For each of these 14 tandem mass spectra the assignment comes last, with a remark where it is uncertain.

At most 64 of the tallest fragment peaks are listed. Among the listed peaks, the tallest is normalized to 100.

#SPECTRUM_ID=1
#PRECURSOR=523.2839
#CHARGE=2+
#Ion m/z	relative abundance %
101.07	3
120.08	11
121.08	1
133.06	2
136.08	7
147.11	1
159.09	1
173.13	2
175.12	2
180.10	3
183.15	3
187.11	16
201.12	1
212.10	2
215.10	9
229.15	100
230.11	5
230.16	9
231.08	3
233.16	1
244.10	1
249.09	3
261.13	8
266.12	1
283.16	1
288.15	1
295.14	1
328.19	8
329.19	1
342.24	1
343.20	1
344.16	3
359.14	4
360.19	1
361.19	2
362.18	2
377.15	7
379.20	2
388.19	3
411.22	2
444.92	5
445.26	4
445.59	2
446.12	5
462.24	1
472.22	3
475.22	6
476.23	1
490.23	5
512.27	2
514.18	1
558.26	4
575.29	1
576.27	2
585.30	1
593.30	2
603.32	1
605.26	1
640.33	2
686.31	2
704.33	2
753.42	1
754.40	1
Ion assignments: nothing assigned
Peptide matches: unidentified

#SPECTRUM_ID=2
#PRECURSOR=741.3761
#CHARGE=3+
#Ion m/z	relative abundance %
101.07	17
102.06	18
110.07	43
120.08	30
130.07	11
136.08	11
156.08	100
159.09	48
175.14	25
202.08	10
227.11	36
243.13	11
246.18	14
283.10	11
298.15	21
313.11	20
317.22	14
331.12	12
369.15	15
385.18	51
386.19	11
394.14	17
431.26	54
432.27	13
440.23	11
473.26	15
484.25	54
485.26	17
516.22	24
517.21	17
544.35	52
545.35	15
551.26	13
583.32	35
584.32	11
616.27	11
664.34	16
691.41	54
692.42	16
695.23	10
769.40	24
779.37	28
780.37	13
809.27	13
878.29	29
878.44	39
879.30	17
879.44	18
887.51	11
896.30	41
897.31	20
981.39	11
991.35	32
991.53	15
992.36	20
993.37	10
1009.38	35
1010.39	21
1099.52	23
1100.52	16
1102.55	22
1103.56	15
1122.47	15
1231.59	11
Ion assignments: nothing assigned
Peptide matches: no confident match

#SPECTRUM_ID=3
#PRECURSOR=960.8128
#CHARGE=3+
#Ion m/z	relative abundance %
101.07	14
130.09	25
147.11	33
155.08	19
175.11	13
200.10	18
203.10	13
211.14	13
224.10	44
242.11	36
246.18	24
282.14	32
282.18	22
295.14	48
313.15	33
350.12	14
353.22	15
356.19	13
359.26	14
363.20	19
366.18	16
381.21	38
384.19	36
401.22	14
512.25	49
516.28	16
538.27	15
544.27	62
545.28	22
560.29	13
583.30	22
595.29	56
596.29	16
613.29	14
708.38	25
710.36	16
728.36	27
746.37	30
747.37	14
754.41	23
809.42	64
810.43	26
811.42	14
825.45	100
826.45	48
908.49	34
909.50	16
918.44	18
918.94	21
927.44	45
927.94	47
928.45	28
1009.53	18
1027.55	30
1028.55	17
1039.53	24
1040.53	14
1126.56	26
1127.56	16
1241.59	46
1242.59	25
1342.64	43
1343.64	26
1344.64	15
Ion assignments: nothing assigned
Peptide matches: no reliable match

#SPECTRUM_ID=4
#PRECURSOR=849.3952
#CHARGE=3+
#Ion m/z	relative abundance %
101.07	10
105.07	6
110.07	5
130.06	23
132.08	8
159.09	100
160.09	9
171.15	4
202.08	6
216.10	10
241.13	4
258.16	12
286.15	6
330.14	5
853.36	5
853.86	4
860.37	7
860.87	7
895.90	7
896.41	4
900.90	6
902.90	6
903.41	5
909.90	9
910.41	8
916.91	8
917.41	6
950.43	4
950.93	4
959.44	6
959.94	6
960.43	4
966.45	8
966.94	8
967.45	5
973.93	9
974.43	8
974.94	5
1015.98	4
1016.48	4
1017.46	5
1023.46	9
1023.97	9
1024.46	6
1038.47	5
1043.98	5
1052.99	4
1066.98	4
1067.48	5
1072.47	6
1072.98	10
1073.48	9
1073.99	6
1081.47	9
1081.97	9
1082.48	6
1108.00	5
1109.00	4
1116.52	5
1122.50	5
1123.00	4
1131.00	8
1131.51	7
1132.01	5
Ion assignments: nothing assigned
Peptide matches: no reliable match

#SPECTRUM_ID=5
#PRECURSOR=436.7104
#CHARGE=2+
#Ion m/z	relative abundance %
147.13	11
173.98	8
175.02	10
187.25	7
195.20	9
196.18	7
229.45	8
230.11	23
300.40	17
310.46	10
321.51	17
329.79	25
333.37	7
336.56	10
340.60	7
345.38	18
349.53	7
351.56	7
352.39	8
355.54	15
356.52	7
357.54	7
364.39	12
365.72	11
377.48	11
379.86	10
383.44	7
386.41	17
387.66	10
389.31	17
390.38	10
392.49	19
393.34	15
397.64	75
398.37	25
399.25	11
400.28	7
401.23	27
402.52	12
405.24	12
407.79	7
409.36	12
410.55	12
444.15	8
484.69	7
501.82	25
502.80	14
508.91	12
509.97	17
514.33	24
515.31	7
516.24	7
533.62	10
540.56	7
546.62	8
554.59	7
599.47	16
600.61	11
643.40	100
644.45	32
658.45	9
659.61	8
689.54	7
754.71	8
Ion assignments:
| m/z | ion |
|---|---|
| 147.13 | y1 |
| 389.31 | y3 |
| 643.40 | y5 |
| 230.11 | b2 |
| 386.41 | b4-H3PO4 or y6²⁺ |
| 644.45 | y5 iso1 |
Peptide matches:
1. TKS[+79.9663]SEIK: toss-up, 50%
2. TKSS[+79.9663]EIK: toss-up, 45%
The fragments leave the site open.

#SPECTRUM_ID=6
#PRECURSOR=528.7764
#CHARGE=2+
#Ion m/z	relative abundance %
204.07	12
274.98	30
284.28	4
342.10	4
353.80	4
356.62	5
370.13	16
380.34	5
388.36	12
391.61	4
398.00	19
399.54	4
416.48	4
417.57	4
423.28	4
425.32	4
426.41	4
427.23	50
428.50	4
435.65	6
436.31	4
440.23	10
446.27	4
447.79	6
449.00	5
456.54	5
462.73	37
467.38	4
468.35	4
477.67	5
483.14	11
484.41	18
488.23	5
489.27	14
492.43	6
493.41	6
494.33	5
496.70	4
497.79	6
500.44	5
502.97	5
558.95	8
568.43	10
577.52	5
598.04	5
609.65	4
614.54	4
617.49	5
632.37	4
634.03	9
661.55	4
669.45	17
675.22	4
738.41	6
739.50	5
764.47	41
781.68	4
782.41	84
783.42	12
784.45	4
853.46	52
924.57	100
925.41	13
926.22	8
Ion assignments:
| m/z | ion |
|---|---|
| 446.27 | y4 |
| 853.46 | y7 |
| 427.23 | y7²⁺ |
| 924.57 | y8 |
| 462.73 | y8²⁺ |
| 782.41 | b7 |
| 764.47 | b7-H2O |
| 925.41 | y8 iso1 |
Peptide matches:
1. MAT[+79.9663]LLATVR as its M+1 isotope: very likely, 85%
Chemical formula: C42H79N12O15PS

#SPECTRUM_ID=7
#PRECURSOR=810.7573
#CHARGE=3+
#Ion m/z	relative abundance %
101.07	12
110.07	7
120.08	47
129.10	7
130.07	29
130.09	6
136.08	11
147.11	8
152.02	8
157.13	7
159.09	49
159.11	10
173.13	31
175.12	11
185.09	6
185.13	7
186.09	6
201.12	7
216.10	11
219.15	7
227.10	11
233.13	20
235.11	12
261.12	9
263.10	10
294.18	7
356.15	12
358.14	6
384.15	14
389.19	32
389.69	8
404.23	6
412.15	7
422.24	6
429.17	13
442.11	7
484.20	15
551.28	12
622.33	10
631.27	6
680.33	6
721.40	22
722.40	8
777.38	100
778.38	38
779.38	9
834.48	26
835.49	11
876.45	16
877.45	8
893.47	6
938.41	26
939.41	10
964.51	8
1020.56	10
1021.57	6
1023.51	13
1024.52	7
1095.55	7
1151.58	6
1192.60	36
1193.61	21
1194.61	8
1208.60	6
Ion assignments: nothing assigned
Peptide matches: unassigned

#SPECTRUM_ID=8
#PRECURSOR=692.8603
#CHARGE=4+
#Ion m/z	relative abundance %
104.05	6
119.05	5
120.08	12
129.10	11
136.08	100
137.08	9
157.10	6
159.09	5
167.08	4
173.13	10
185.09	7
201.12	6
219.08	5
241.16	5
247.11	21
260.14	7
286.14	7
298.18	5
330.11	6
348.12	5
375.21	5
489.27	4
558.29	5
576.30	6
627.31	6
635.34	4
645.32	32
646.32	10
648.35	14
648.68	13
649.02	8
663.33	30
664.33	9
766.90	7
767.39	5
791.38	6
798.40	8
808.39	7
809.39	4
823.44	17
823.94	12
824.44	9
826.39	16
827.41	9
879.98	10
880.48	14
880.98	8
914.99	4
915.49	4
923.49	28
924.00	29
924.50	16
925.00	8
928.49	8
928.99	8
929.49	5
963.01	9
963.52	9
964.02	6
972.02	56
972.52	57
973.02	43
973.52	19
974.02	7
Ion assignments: nothing assigned
Peptide matches: no peptide assigned

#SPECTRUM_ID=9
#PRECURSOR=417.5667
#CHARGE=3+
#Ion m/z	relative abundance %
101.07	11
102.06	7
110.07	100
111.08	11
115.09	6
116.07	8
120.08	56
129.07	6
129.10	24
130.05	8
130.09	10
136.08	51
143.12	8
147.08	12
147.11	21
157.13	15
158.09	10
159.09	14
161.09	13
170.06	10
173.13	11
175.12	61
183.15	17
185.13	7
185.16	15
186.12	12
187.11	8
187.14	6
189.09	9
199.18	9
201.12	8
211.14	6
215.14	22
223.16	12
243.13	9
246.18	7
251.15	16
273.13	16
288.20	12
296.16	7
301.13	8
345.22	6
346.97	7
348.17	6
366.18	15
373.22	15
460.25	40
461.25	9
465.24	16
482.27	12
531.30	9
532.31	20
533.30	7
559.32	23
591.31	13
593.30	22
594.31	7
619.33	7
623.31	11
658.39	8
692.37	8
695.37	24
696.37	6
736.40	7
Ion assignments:
| m/z | ion |
|---|---|
| 175.12 | y1 |
| 288.20 | y2 |
| 623.31 | y5 |
| 736.40 | y6 |
| 301.13 | b3 |
| 157.13 | y1-H2O |
| 695.37 | b7-H3PO4 |
| 159.09 | a2 |
| 273.13 | a3 |
| 696.37 | b7-H3PO4 iso1 |
Peptide matches:
1. VSNLVLS[+79.9663]PALR as its M+2 isotope: very likely, 95%
Chemical formula: C52H94N15O18P

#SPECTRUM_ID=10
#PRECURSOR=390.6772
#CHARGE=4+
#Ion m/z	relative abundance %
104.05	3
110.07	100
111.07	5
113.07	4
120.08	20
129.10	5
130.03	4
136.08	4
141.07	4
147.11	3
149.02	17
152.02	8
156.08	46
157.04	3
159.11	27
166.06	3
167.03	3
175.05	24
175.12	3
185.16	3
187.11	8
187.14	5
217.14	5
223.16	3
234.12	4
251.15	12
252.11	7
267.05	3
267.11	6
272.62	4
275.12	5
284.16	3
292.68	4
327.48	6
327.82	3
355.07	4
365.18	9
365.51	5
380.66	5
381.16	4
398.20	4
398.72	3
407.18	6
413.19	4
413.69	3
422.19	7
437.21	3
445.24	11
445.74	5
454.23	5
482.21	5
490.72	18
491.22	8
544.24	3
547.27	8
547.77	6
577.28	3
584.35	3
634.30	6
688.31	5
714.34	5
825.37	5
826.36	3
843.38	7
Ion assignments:
| m/z | ion |
|---|---|
| 147.11 | y1 |
| 275.12 | y2 |
| 422.19 | y3 |
| 547.27 | y8²⁺ |
| 365.18 | y8³⁺ |
| 490.72 | y11-H2O³⁺ |
| 141.07 | b2-H3PO4 |
| 175.05 | b3-H2O²⁺ |
| 104.05 | Imm-M |
| 120.08 | Imm-F |
Peptide matches:
1. AS[+79.9663]KVMS[+79.9663]EMLFKK as its M+1 isotope: near certain, 99%
Chemical formula: C62H109N15O23P2S2

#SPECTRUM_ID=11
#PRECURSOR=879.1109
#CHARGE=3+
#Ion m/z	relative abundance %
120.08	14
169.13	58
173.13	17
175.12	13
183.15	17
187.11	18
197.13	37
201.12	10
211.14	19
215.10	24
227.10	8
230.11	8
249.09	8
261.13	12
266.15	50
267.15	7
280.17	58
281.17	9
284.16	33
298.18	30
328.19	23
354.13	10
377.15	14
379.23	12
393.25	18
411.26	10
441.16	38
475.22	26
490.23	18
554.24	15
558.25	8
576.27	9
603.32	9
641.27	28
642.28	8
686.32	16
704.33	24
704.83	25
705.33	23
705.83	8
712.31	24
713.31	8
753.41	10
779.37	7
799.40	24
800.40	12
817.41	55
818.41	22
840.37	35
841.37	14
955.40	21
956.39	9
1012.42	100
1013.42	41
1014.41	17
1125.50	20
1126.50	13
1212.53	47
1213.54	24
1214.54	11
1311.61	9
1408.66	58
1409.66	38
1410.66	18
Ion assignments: nothing assigned
Peptide matches: unassigned

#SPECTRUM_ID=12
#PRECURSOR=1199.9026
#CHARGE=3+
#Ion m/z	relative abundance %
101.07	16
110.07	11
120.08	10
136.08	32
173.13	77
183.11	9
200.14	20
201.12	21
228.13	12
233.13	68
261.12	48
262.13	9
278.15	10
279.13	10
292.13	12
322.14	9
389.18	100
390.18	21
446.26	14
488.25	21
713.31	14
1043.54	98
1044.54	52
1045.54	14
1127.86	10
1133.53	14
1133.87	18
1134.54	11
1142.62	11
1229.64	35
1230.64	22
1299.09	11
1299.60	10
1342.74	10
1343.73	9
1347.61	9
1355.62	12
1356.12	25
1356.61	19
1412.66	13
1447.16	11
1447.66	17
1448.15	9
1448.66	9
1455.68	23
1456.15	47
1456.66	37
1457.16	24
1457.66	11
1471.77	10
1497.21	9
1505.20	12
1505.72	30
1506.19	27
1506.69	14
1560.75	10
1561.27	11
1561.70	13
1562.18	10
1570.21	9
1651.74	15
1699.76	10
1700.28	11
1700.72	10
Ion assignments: nothing assigned
Peptide matches: no confident match

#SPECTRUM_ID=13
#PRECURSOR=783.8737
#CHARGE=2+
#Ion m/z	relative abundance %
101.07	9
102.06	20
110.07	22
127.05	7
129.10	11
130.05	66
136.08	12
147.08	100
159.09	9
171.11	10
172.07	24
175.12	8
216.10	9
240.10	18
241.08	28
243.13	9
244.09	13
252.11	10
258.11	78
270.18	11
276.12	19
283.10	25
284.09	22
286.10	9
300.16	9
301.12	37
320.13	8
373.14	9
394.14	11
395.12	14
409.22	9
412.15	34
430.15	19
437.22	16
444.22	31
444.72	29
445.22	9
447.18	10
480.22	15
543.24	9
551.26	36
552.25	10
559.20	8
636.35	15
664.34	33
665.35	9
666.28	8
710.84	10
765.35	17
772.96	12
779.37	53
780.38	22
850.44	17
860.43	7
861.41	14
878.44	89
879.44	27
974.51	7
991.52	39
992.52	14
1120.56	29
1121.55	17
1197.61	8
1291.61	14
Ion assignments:
| m/z | ion |
|---|---|
| 175.12 | y1 |
| 395.12 | y3 |
| 551.26 | y4 |
| 779.37 | y6 |
| 878.44 | y7 |
| 991.52 | y8 |
| 394.14 | b3 |
| 860.43 | y7-H2O |
| 861.41 | y7-NH3 |
| 974.51 | y8-NH3 |
| 136.08 | Imm-Y |
| 552.25 | y4 iso1 |
| 780.38 | y6 iso1 |
| 879.44 | y7 iso1 |
| 992.52 | y8 iso1 |
Peptide matches:
1. ILS[+79.9663]T[+79.9663]LVIDRYGR as its M+1 isotope: near certain, 99%
Chemical formula: C63H110N18O24P2

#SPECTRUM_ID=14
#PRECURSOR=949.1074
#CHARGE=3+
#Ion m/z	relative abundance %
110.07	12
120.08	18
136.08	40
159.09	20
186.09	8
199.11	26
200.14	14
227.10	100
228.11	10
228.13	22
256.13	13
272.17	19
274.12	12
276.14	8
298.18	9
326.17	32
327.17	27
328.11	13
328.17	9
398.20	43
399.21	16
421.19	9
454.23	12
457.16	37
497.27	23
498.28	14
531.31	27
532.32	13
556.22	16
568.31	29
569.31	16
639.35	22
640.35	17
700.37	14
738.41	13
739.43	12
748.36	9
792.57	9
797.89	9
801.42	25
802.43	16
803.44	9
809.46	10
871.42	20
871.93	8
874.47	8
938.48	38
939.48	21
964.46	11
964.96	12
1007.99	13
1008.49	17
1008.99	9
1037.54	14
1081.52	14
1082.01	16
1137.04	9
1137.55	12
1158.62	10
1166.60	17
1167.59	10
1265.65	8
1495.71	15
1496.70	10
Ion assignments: nothing assigned
Peptide matches: not identified

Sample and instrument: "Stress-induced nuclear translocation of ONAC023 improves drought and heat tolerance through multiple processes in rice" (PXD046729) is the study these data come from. Sample from Oryza sativa. What were the spectra measured on? LTQ Orbitrap Velos. Fragment m/z values are accurate only to about 0.5.